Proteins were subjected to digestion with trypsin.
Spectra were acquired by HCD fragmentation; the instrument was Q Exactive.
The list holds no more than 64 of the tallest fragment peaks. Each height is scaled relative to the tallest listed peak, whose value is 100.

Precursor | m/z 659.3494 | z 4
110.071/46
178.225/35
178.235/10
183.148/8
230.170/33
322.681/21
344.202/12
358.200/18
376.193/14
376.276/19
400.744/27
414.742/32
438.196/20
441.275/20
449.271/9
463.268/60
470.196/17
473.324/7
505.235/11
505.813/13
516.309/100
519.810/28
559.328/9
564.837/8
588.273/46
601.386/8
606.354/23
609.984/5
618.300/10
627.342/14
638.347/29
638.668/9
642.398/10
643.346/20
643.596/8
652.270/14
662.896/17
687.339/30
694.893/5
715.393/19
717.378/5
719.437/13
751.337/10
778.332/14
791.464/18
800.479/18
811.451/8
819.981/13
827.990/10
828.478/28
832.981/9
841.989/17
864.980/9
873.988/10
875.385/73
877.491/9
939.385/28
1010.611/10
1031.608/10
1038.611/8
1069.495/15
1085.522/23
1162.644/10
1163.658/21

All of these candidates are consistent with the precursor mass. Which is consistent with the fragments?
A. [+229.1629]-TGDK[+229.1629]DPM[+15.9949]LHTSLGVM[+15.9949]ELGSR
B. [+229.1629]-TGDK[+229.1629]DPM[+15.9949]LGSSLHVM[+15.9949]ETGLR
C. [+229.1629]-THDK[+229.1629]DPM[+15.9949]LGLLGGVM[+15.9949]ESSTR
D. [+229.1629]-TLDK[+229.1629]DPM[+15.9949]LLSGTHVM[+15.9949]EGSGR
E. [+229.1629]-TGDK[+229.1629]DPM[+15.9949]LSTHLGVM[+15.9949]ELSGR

D
How many b and y ions match? 1 for A, 1 for B, 0 for C, 11 for D and 1 for E.

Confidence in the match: high
What each peak is: immonium H at 110.07 | tag ion at 230.17 | y4 at 376.19 | y5 at 505.24 | b5(2+) at 516.31 | b3 at 559.33 | b6(2+) at 564.84 | y6-64 at 588.27 | b7(2+) at 638.35 | prec-64(4+) at 643.35 | prec-64(4+)+i at 643.60 | y6 at 652.27 | y7-64 at 687.34 | b8(2+) at 694.89 | int(K[+229.1629]DPM[+15.9949]) at 717.38 | y7 at 751.34 | b12-18(2+) at 864.98 | b12(2+) at 873.99 | b5 at 1031.61 | y11-64 at 1069.50
Apparently also in the isolation window: [+229.1629]-REEAIPLPC[+57.0215]M[+15.9949]C[+57.0215]VTR, charge 3, m/z 659.67; its peaks: b4 at 715.39 | b5 at 828.48 | y7 at 939.39 | b7 at 1038.61